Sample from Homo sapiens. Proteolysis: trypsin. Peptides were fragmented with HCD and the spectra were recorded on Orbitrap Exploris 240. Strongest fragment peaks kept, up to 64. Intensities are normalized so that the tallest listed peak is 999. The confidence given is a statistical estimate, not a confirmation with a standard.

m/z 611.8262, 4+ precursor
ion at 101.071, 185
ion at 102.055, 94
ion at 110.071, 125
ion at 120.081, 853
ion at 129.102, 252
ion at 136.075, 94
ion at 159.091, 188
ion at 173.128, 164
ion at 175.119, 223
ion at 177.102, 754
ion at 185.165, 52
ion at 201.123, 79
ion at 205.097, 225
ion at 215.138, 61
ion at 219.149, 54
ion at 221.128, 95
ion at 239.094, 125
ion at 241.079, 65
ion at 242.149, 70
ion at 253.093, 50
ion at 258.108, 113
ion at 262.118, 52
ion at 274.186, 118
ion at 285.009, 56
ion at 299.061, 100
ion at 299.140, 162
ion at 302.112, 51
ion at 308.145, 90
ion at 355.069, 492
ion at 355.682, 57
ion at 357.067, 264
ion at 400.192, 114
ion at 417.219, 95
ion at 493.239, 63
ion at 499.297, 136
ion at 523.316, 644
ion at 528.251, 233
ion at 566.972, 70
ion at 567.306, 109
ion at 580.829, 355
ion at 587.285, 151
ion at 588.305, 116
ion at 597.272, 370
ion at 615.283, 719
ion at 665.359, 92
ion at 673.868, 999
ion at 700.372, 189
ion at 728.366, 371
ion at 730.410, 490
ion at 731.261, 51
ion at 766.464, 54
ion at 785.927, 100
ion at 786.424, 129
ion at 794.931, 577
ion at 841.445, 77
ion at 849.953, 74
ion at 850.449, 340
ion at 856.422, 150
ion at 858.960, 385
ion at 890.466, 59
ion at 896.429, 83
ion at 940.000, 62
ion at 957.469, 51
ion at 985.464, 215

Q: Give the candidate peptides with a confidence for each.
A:
* RNEQSLQEIWDYVKRPNLR - secure, 99%

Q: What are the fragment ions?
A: [(673.87, "y10++"), (615.28, "b5"), (523.32, "y8++"), (794.93, "y12++"), (730.41, "y11++"), (858.96, "y13++"), (728.37, "b6"), (597.27, "b5-H2O"), (580.83, "y9++"), (850.45, "y13-NH3++"), (528.25, "b4"), (175.12, "y1"), (985.46, "b8"), (700.37, "a6"), (159.09, "imm W"), (101.07, "imm Q"), (173.13, "int(SL-CO)"), (299.14, "b5-H2O++"), (587.29, "a5"), (856.42, "b7"), (499.30, "y4"), (786.42, "y12-NH3++"), (400.19, "b3"), (258.11, "int(EQ)"), (785.93, "y12-H2O++"), (102.06, "imm E"), (136.08, "imm Y"), (665.36, "y10-NH3++"), (308.15, "b5++"), (201.12, "int(SL)"), (849.95, "y13-H2O++"), (242.15, "int(LQ)"), (493.24, "b8++"), (355.68, "b6-H2O++"), (766.46, "y6-NH3"), (302.11, "int(WD)"), (957.47, "a8")]

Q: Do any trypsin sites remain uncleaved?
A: n = 2; after R1 and K14.